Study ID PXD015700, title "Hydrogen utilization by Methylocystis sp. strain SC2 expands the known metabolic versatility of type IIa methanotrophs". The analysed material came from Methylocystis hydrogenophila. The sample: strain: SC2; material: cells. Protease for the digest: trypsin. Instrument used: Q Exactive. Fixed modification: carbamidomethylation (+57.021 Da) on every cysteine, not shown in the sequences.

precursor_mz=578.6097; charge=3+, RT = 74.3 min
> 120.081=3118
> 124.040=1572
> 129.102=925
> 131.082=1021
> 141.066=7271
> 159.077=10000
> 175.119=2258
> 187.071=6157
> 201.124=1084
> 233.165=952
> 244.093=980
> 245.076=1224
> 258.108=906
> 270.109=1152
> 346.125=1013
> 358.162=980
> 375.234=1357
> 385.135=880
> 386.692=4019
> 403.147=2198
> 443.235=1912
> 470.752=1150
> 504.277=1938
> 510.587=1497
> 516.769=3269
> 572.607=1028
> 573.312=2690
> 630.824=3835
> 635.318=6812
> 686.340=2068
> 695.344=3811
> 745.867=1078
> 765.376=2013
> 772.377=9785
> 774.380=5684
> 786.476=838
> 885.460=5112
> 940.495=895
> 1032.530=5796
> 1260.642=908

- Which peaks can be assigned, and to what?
  m/z 120.081: F immonium
m/z 159.077: a2
m/z 175.119: y1
m/z 187.071: b2
m/z 201.124: internal-TV
m/z 244.093: b3
m/z 245.076: internal-ED
m/z 346.125: internal-TED
m/z 358.162: internal-EDI
m/z 375.234: y3
m/z 386.692: y6++
m/z 403.147: internal-GTED
m/z 443.235: y7++
m/z 504.277: y4
m/z 516.769: y8++
m/z 572.607: precursor-H2O+++
m/z 573.312: y9++
m/z 630.824: y10++
m/z 635.318: y5
m/z 686.340: y11-H2O++
m/z 695.344: y11++
m/z 745.867: y12++
m/z 765.376: y13-H2O++
m/z 772.377: y6
m/z 774.380: y13++
m/z 885.460: y7
m/z 1032.530: y8
m/z 1260.642: y10

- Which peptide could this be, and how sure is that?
  GEGTEDIFLHMETVR - near certain

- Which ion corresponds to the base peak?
  m/z 159.077 represents a2, namely the first 2 residues (GE), charge 1+, minus CO.

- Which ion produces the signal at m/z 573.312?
  The peak at m/z 573.312 is the ion y9++, which here means the last 9 residues (IFLHMETVR), charge 2+.

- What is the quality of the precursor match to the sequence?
  The m/z should be 578.6103 in theory, so the error is -1.0 ppm.